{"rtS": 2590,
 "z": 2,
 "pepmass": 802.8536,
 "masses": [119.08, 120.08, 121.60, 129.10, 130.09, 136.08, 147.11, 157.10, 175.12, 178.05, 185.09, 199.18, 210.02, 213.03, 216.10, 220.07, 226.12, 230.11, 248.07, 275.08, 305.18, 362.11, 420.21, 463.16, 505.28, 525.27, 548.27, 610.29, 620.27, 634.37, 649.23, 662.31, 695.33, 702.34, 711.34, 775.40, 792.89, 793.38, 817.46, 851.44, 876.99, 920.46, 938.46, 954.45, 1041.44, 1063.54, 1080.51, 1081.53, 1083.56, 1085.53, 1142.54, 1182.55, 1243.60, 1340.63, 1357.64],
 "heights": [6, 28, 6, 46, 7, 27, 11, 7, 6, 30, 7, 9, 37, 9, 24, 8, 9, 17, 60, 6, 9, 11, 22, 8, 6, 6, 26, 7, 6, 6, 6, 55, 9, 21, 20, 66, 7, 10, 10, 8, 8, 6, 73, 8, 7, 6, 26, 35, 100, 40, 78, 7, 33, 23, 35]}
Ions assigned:
147.11: y_1
305.18: y_3
420.21: y_4
548.27: y_6
662.31: y_7
775.40: y_8
938.46: y_9
1085.53: y_10
1142.54: y_11
1243.60: y_12
1357.64: y_13
248.07: b_2
362.11: b_3
463.16: b_4
129.10: y_1-H2O
130.09: y_1-NH3
920.46: y_9-H2O
649.23: b_6-H2O
220.07: a_2
216.10: internal NT
275.08: internal C[Carbamidomethyl]N
120.08: immonium F
136.08: immonium Y
Candidate peptides:
1. SC[Carbamidomethyl]NTGFYLNGADSAK - 0.99
Modified residues: carbamidomethylation on C2 | Monoisotopic mass: 1603.6937 Da | Mass error: -0.6 ppm | Bonds covered: 11 of 14 | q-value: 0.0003 | Protein match: Beta-2-glycoprotein 1 (APOH, P02749) | Protein's organism: Homo sapiens | Neutral mass: 1603.693 Da

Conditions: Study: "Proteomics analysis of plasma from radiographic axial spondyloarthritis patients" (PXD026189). Organism of origin: Homo sapiens. Conditions of this sample: material: depleted plasma; treatment: adalimumab; clinical group: axial spondyloarthritis, non-responder. Protease for the digest: trypsin. Recorded on Q Exactive HF.